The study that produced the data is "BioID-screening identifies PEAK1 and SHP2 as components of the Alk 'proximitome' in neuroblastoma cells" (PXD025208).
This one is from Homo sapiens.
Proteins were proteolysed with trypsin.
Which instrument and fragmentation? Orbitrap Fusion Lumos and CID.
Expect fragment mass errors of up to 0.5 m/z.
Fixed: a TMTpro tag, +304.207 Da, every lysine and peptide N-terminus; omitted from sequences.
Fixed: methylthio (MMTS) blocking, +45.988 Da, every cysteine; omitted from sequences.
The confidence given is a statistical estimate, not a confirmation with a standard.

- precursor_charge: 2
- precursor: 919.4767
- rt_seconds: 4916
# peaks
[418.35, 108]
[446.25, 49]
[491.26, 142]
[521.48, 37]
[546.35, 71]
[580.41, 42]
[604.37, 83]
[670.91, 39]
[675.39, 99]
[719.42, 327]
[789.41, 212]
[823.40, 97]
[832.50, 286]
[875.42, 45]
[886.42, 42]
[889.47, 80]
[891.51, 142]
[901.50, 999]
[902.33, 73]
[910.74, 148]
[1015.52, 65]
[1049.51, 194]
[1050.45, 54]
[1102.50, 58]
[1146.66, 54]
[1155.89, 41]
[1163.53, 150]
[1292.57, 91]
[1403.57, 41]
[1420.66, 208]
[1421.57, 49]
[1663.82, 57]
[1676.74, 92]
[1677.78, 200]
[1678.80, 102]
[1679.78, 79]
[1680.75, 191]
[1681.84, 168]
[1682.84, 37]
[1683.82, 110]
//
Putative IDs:
#1 LQENPESCLSIVR, probability 0.99
Molecular formula: C71[13C]7H133N19[15N]2O25S2
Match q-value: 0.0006
From protein: Transcription termination factor 1 (TTF1, Q15361)
Position in protein: 701-713
Species: Homo sapiens
Measured neutral mass: 1836.939 Da
Residues the ladder does not order: C8-V12
Explained peaks: 719.42 is y6-NH3, 789.41 is b4, 1420.66 is y12, 1049.51 is y9, 1163.53 is y10, 910.74 is precursor-H2O++, 418.35 is b1, 675.39 is b3, 823.40 is y7, 1292.57 is y11, 546.35 is b2, 1015.52 is b6, 1102.50 is b7, 1663.82 is b12, 1050.45 is y9 13C, 1146.66 is y10-NH3, 1421.57 is y12 13C, 886.42 is b5, 1403.57 is y12-NH3